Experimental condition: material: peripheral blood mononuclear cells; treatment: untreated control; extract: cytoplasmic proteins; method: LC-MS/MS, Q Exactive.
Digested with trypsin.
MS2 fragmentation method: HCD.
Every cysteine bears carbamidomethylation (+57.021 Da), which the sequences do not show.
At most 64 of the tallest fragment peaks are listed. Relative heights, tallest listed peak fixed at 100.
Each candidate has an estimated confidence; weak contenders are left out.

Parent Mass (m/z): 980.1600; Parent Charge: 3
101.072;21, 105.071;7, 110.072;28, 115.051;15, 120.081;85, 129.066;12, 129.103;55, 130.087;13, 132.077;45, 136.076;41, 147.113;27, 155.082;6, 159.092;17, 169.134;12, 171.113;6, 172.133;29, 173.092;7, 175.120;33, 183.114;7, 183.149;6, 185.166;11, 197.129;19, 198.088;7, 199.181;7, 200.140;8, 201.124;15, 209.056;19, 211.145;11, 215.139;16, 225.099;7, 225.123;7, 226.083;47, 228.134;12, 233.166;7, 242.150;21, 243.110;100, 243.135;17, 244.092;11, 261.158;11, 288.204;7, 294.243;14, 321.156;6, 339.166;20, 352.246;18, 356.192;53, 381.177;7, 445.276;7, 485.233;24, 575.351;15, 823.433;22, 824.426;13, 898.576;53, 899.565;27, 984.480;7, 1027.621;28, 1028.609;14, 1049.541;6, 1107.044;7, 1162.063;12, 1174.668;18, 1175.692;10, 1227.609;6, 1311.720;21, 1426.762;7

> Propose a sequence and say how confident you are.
{"NQLEIQN[Deamidated]LQEDWDHFEPLLSSLLR": "90%", "NQLEIQNLQ[Deamidated]EDWDHFEPLLSSLLR": "5%"}

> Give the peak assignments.
175.12: y1 +R
288.20: y2 +L
575.35: y5 +SSL
898.58: y8 +PLL
1027.62: y9 +E
1174.67: y10 +F
1311.72: y11 +H
1426.76: y12 +D
1049.54: y17 2+
1107.04: y18 2+ +N[Deamidated]
1227.61: y20 2+ +IQ
243.11: b2 +NQ
356.19: b3 +L
485.23: b4 +E
984.48: y16-NH3 2+
1162.06: y19-H2O 2+
225.10: b2-H2O
226.08: b2-NH3
339.17: b3-NH3
183.11: int. LS-H2O
183.15: int. PL-CO
201.12: int. LS
211.15: int. PL
215.14: int. LE-CO
225.12: int. LE-H2O
242.15: int. QL
243.14: int. LE
244.09: int. QN[Deamidated]
101.07: Q immonium
110.07: H immonium
120.08: F immonium
159.09: W immonium

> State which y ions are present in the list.
y1, y2, y5, y8, y9, y10, y11, y12, y17, y18 and y20.

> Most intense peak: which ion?
The ion at m/z 243.110 is b2, corresponding to the first 2 residues (NQ), charge 1+.